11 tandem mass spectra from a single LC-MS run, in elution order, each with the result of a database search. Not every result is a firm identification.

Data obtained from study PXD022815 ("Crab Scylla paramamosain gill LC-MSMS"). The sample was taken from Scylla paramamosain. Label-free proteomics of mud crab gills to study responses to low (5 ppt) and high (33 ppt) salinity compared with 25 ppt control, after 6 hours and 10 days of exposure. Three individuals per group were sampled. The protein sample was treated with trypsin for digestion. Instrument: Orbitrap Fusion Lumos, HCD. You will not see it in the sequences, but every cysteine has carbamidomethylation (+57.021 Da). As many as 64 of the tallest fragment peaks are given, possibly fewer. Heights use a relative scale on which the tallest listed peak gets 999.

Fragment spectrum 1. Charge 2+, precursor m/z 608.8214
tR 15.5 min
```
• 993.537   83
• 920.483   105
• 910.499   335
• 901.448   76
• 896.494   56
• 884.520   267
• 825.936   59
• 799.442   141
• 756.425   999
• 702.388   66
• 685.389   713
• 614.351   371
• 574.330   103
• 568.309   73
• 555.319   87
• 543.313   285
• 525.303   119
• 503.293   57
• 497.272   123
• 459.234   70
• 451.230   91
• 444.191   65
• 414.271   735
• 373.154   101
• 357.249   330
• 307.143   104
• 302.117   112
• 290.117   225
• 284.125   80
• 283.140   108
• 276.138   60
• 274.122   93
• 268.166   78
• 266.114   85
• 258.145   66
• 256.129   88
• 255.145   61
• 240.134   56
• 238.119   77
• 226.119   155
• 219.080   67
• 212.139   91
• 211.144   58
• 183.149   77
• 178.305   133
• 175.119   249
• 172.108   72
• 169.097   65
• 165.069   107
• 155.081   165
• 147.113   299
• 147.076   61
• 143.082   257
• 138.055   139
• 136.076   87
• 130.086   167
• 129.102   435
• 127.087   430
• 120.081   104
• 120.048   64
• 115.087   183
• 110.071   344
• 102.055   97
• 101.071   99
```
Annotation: 147.113 -> y1; 357.249 -> y3; 414.271 -> y4; 543.313 -> y5; 614.351 -> y6; 685.389 -> y7; 756.425 -> y8; 143.082 -> b2; 290.117 -> b3; 129.102 -> y1-H2O; 130.086 -> y1-NH3; 525.303 -> y5-H2O; 910.499 -> y9-NH3; 226.119 -> b3-CH4SO; 444.191 -> b4-NH3; 115.087 -> a2; 127.087 -> internal GP-CO; 155.081 -> internal GP; 183.149 -> internal PL-CO; 211.144 -> internal PL; 219.080 -> internal AM(+15.99); 266.114 -> internal EGP-H2O; 268.166 -> internal GPL; 284.125 -> internal EGP; 102.055 -> imm E
Ranked matches:
#1 AAM(+15.99)K(+43.01)AAAEGPLK (0.90)
Bonds covered: 9 of 11
Order taken from the database: P10-L11

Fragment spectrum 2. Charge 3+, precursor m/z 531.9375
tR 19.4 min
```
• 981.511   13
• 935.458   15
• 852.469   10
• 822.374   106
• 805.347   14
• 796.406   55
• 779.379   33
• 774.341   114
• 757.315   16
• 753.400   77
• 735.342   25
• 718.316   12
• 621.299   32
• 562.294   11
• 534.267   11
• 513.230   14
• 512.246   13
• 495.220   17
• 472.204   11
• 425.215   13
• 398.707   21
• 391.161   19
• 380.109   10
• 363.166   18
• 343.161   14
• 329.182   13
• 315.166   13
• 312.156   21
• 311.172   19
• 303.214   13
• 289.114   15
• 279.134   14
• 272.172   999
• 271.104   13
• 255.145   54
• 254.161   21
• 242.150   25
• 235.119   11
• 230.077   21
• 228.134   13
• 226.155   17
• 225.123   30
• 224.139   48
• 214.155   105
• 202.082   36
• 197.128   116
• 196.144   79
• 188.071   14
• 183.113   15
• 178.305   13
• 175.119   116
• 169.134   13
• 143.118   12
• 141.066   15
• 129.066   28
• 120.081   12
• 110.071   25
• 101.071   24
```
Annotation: 175.119 -> y1; 562.294 -> y4; 796.406 -> y6; 398.707 -> y6++; 129.066 -> b2; 228.134 -> b3; 343.161 -> b4; 779.379 -> y6-NH3; 101.071 -> a2; 315.166 -> a4; 110.071 -> imm H
Ranked matches:
#1 GAVDGGIEVPHSEK(+43.01)R (0.30)
#2 none of these (0.70)

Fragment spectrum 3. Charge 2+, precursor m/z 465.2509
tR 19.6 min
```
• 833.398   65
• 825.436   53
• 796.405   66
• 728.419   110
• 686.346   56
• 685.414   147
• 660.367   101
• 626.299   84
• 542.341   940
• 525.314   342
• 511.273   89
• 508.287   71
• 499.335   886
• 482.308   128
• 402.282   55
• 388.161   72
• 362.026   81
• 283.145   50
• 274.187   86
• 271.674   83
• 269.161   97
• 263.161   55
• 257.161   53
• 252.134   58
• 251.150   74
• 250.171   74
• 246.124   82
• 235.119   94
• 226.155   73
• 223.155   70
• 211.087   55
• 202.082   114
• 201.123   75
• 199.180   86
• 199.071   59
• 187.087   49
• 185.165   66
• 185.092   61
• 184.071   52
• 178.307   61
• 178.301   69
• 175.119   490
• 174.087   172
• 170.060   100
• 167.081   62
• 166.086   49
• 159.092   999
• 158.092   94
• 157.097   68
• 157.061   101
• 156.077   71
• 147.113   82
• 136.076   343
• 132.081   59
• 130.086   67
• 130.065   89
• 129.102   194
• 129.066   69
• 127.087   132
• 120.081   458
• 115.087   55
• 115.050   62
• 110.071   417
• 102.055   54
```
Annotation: 175.119 -> y1; 274.187 -> y2; 542.341 -> y4; 271.674 -> y4++; 728.419 -> y5; 202.082 -> b2; 388.161 -> b3; 158.092 -> y1-NH3; 257.161 -> y2-NH3; 525.314 -> y4-NH3; 263.161 -> y4-NH3++; 184.071 -> b2-H2O; 174.087 -> a2; 159.092 -> imm W
Ranked matches:
#1 NSWPK(+43.01)VR (0.75)
#2 none of these (0.25)

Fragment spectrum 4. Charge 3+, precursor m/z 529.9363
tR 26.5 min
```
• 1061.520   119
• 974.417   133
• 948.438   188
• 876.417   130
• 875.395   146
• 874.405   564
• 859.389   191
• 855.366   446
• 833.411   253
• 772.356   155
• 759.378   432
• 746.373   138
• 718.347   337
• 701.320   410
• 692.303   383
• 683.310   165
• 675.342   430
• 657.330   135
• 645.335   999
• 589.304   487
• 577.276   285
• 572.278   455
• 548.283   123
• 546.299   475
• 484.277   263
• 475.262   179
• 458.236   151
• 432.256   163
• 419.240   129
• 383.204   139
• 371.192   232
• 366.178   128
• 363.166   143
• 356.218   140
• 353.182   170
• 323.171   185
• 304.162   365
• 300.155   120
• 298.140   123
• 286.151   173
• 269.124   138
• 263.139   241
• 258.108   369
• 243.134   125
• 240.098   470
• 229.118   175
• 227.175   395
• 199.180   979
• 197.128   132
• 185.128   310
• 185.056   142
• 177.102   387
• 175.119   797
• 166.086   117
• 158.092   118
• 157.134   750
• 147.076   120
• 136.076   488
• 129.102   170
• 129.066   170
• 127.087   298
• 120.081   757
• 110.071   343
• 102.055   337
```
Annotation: nothing assigned
Ranked matches: no reliable match

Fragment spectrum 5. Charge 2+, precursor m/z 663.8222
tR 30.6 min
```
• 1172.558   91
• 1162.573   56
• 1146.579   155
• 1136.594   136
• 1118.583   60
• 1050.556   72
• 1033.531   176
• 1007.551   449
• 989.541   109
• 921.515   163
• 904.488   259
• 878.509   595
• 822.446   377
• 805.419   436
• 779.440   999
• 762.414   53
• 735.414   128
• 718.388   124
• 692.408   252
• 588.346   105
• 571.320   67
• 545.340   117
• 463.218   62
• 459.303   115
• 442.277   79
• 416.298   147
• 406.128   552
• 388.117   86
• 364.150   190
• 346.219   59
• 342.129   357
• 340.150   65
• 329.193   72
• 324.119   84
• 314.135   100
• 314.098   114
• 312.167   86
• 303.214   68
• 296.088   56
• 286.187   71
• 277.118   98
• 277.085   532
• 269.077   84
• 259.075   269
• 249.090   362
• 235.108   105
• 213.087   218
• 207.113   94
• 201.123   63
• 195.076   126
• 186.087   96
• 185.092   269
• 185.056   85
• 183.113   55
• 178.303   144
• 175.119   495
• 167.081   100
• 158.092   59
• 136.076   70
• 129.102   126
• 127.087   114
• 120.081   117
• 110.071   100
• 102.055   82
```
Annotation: 175.119 -> y1; 346.219 -> y2; 459.303 -> y3; 588.346 -> y4; 735.414 -> y5; 822.446 -> y6; 921.515 -> y7; 1050.556 -> y8; 277.085 -> b2; 406.128 -> b3; 158.092 -> y1-NH3; 329.193 -> y2-NH3; 442.277 -> y3-NH3; 571.320 -> y4-NH3; 718.388 -> y5-NH3; 805.419 -> y6-NH3; 904.488 -> y7-NH3; 1033.531 -> y8-NH3; 1162.573 -> y9-NH3; 213.087 -> b2-CH4SO; 259.075 -> b2-H2O; 342.129 -> b3-CH4SO; 388.117 -> b3-H2O; 249.090 -> a2; 207.113 -> internal SF-CO; 235.108 -> internal SF; 277.118 -> internal FE; 364.150 -> internal SFE; 463.218 -> internal EVSF; 102.055 -> imm E; 120.081 -> imm F
Ranked matches:
#1 M(+15.99)EEVSFEIK(+43.01)R (0.85)
#2 none of these (0.15)
Bonds covered: 8 of 9
Order taken from the database: M1-E2

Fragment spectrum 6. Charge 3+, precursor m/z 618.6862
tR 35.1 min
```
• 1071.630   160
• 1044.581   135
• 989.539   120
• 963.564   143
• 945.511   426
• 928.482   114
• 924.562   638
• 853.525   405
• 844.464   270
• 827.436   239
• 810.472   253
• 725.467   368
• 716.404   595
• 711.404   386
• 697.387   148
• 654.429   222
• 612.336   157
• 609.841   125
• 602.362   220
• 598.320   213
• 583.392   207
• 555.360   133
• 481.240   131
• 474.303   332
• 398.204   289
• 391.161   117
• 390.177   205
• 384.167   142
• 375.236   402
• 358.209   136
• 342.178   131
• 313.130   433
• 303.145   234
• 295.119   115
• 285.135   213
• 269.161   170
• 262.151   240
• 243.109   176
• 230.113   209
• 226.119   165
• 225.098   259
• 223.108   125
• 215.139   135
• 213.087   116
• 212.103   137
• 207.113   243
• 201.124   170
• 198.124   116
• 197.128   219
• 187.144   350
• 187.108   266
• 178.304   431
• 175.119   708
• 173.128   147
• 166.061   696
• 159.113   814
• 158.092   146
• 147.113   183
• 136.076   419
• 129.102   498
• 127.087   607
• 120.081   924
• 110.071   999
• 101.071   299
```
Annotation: 175.119 -> y1; 262.151 -> y2; 375.236 -> y3; 474.303 -> y4; 602.362 -> y5; 716.404 -> y6; 844.464 -> y7; 945.511 -> y8; 1044.581 -> y9; 612.336 -> b5; 711.404 -> b6; 810.472 -> b7; 158.092 -> y1-NH3; 358.209 -> y3-NH3; 827.436 -> y7-NH3; 928.482 -> y8-NH3; 342.178 -> internal NQV; 398.204 -> internal PK(+43.01)E; 598.320 -> internal PK(+43.01)ETV; 697.387 -> internal PK(+43.01)ETVV; 101.071 -> imm Q
Ranked matches:
#1 IPK(+43.01)ETVVVTQNQVISR (0.60)
#2 (+43.01)-IPKETVVVTQNQVISR (0.25)
#3 none of these (0.15)

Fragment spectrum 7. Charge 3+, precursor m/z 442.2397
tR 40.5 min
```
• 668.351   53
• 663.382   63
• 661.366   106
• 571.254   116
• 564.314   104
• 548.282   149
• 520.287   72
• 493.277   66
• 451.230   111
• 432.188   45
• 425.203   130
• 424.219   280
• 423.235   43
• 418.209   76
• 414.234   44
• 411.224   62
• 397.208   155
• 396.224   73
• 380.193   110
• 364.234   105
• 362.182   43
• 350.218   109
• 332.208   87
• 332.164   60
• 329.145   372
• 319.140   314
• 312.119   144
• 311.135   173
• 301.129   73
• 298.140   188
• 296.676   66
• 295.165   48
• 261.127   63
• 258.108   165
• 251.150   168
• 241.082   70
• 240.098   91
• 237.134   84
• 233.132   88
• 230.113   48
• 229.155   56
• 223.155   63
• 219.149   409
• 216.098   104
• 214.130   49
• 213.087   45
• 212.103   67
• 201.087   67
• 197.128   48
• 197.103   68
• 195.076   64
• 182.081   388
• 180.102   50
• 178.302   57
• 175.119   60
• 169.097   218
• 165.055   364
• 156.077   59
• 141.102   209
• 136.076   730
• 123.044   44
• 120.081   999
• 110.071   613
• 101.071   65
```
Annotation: 182.081 -> y1; 319.140 -> y2; 418.209 -> y3; 668.351 -> y5; 301.129 -> y2-H2O; 219.149 -> a2; 298.140 -> internal PAE; 350.218 -> internal HLV; 362.182 -> internal ELH-H2O; 364.234 -> internal LHL; 380.193 -> internal ELH; 411.224 -> internal PAEL; 451.230 -> internal AELH; 493.277 -> internal ELHL; 548.282 -> internal PAELH; 661.366 -> internal PAELHL; 110.071 -> imm H; 120.081 -> imm F; 136.076 -> imm Y
Ranked matches:
#1 VFPAELHLVHY (0.60)
#2 none of these (0.40)

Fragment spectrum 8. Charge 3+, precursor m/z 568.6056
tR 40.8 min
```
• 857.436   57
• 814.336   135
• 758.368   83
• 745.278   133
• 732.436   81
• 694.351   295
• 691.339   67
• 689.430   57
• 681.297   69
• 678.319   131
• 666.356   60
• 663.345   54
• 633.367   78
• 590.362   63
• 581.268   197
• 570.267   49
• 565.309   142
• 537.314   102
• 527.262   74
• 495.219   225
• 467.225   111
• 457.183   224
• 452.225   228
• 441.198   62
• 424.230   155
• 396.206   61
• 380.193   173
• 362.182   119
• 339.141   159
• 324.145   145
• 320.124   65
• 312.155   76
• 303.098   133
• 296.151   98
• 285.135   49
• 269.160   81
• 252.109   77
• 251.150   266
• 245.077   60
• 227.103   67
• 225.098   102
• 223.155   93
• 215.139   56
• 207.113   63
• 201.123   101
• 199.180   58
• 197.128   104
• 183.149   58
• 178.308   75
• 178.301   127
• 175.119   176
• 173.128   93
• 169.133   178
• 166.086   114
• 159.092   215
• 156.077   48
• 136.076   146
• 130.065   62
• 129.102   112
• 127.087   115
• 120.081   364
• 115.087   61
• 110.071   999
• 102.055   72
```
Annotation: 320.124 -> y2; 457.183 -> y3; 570.267 -> y4; 814.336 -> y6; 201.123 -> b2; 452.225 -> b4; 565.309 -> b5; 694.351 -> b6; 396.206 -> b7++; 681.297 -> y5-H2O; 173.128 -> a2; 424.230 -> a4; 537.314 -> a5; 666.356 -> a6; 312.155 -> internal PVD; 339.141 -> internal SNH; 362.182 -> internal HLE-H2O; 380.193 -> internal HLE; 441.198 -> internal EPVD; 495.219 -> internal DELH; 691.339 -> internal PVDELH; 102.055 -> imm E; 110.071 -> imm H; 159.092 -> imm W
Ranked matches:
#1 LSNHLEPVDELHWD (0.99)
Bonds covered: 9 of 13
Protein's organism: Scylla paramamosain
Cleavage: one end was not made by the enzyme
Order taken from the database: L1-S2, N3-H4, D9-E10, W13-D14

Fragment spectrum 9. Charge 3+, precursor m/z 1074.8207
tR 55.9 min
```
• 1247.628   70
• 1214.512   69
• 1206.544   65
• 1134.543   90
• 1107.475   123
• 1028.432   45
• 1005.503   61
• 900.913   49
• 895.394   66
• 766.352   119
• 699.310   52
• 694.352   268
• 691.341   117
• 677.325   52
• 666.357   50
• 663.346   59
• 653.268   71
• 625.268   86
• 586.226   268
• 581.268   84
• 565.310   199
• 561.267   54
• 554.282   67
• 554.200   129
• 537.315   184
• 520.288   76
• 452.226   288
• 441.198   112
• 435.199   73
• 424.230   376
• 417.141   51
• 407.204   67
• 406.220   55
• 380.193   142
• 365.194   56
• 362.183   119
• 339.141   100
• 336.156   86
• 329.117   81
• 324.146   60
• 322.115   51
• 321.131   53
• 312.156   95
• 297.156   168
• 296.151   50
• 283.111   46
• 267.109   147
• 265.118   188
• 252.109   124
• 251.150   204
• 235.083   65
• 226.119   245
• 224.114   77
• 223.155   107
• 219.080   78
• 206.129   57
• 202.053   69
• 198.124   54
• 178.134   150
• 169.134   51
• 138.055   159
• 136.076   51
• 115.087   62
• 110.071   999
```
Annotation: 329.117 -> y2; 625.268 -> y5; 452.226 -> b4; 565.310 -> b5; 694.352 -> b6; 1005.503 -> b9; 1134.543 -> b10; 1247.628 -> b11; 900.913 -> b15++; 265.118 -> y2-CH4SO; 336.156 -> y3-CH4SO; 561.267 -> y5-CH4SO; 297.156 -> b3-H2O; 435.199 -> b4-NH3; 677.325 -> b6-NH3; 424.230 -> a4; 537.315 -> a5; 666.357 -> a6; 312.156 -> internal PVD; 321.131 -> internal SNH-H2O; 339.141 -> internal SNH; 362.183 -> internal HLE-H2O; 365.194 -> internal NHL; 380.193 -> internal HLE; 417.141 -> internal WDD; 441.198 -> internal EPVD; 554.200 -> internal HWDD; 554.282 -> internal PVDEL; 691.341 -> internal PVDELH; 110.071 -> imm H; 136.076 -> imm Y
Ranked matches:
#1 LSNHLEPVDELHWDDVIHEGFDPQAM(+15.99)Y (0.90)
Bonds covered: 9 of 26
Protein's organism: Scylla paramamosain
Cleavage: one end was not made by the enzyme
Order taken from the database: L1-H4, P7-D9, H12-D15, V16-D22, P23-A25, M26-Y27

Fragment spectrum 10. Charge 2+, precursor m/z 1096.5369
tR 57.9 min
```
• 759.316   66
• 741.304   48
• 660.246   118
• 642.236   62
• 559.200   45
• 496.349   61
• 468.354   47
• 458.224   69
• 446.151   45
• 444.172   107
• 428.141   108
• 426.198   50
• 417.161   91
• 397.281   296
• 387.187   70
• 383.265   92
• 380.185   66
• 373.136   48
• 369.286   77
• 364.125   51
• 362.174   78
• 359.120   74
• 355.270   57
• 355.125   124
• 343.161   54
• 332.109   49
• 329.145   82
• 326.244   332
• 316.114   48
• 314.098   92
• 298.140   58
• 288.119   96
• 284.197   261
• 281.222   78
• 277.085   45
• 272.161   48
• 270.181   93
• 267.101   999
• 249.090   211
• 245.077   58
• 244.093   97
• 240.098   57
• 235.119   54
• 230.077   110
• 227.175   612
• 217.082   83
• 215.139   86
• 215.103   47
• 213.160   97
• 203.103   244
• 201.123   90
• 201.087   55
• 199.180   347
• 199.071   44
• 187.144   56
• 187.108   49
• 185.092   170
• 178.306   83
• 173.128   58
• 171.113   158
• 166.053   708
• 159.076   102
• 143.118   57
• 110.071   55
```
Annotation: 166.053 -> y1; 267.101 -> y2; 380.185 -> y3; 227.175 -> b2; 326.244 -> b3; 397.281 -> b4; 496.349 -> b5; 203.103 -> y2-CH4SO; 249.090 -> y2-H2O; 362.174 -> y3-H2O; 199.180 -> a2; 369.286 -> a4; 468.354 -> a5; 143.118 -> internal VA-CO; 171.113 -> internal VA; 173.128 -> internal VT-CO; 187.108 -> internal DV-CO; 187.144 -> internal IT-CO; 199.071 -> internal TD-H2O; 201.087 -> internal AE; 201.123 -> internal VT; 213.160 -> internal LV; 215.103 -> internal DV; 215.139 -> internal IT; 217.082 -> internal TD; 230.077 -> internal ND; 244.093 -> internal QD; 245.077 -> internal DE; 270.181 -> internal VAV; 272.161 -> internal AVT; 284.197 -> internal LVA; 288.119 -> internal TDA; 314.098 -> internal DES-H2O; 316.114 -> internal DAE; 329.145 -> internal AEQ; 332.109 -> internal DES; 343.161 -> internal QDV; 355.125 -> internal EQD-H2O; 359.120 -> internal NDE; 373.136 -> internal EQD; 383.265 -> internal LVAV; 387.187 -> internal AVTD; 417.161 -> internal TDAE; 444.172 -> internal DAEQ; 446.151 -> internal NDES
Ranked matches:
#1 LLVAVTDAEQDVNDESIITM(+15.99) (0.85)
#2 none of these (0.15)
Bonds covered: 7 of 19
Protein's organism: Scylla paramamosain
Cleavage: one end was not made by the enzyme
Order taken from the database: T6-I17

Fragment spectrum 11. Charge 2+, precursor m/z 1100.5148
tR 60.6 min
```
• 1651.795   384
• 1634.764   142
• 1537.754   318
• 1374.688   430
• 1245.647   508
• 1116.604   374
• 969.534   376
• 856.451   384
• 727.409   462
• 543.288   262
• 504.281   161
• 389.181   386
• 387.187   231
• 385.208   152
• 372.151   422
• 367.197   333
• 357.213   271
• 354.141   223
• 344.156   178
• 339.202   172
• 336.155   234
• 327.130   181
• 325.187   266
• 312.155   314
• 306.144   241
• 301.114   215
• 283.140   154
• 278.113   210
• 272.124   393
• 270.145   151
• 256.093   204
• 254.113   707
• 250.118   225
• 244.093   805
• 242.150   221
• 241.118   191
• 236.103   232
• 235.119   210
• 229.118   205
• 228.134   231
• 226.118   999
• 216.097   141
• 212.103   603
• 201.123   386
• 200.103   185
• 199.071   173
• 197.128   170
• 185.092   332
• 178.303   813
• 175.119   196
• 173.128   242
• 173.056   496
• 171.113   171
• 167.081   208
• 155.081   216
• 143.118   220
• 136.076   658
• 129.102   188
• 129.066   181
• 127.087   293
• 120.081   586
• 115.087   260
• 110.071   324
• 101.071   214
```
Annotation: 173.056 -> b2; 244.093 -> b3; 372.151 -> b5; 387.187 -> y4-CH4SO; 543.288 -> y5-CH4SO; 727.409 -> y7-CH4SO; 856.451 -> y8-CH4SO; 969.534 -> y9-CH4SO; 1116.604 -> y10-CH4SO; 1245.647 -> y11-CH4SO; 1374.688 -> y12-CH4SO; 1537.754 -> y13-CH4SO; 1651.795 -> y14-CH4SO; 354.141 -> b5-H2O; 216.097 -> a3; 344.156 -> a5; 120.081 -> imm F; 136.076 -> imm Y
Ranked matches:
#1 DGAAGINYEEFLEALRPSM(+15.99)T (0.25)
#2 none of these (0.75)